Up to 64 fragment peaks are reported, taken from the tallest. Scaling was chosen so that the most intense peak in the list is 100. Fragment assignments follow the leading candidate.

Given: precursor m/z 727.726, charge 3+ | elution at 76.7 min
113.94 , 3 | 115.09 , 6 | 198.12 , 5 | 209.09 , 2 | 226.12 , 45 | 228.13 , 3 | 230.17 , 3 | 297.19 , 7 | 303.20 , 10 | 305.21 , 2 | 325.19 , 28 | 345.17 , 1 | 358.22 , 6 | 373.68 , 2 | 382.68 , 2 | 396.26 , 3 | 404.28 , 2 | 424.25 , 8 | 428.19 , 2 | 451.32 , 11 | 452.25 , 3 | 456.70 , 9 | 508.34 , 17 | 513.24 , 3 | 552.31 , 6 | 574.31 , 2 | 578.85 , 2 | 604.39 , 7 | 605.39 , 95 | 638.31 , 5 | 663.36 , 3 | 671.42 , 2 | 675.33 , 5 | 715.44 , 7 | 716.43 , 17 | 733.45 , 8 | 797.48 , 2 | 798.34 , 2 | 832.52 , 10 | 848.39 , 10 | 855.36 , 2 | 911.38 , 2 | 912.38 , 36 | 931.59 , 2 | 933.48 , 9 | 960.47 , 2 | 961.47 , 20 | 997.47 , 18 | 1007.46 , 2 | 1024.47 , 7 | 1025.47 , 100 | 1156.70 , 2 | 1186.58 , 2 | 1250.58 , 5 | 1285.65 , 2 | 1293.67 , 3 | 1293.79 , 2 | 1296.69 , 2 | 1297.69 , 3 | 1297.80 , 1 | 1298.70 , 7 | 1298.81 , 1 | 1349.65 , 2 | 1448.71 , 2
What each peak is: 451.32 -> y1, 508.34 -> y2, 605.39 -> y3, 303.20 -> y3^2, 733.45 -> y4, 832.52 -> y5, 931.59 -> y6, 1156.70 -> y8, 578.85 -> y8^2, 452.25 -> b1, 638.31 -> b3, 798.34 -> b4, 855.36 -> b5, 912.38 -> b6, 1025.47 -> b7, 1250.58 -> b9, 1349.65 -> b10, 1448.71 -> b11, 715.44 -> y4-18, 716.43 -> y4-17, 574.31 -> b3-64, 848.39 -> b6-64, 961.47 -> b7-64, 1007.46 -> b7-18, 1186.58 -> b9-64, 1285.65 -> b10-64, 424.25 -> a1, 997.47 -> a7, 198.12 -> int(PQ-28), 226.12 -> int(PQ), 228.13 -> int(QV), 325.19 -> int(PQV), 552.31 -> int(PQVVQ), 305.21 -> intact tag
Best match: [+304.2071]-M[+15.9949]ADC[+57.0215]GGLPQVVQPGK[+304.2071] (99%)
Elemental formula: C81[13C]14H159N21[15N]4O28S2 | Monoisotopic mass: 2180.1579 Da | Intensity explained: 82% | Backbone bonds with an ion: 12 of 14 | Protein: Protein NDRG3 (NDRG3, Q9UGV2) | Taxon: Homo sapiens | Residues whose order the peaks leave open: A2-D3, P8-Q9

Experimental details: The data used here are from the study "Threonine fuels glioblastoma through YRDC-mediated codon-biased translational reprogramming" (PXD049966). Sample origin: Homo sapiens. The sample: strain: GSC456; material: glioblastoma stem cells; health: glioblastoma; fraction: 04. The protein sample was treated with trypsin for digestion. Acquisition: HCD on Orbitrap Fusion Lumos.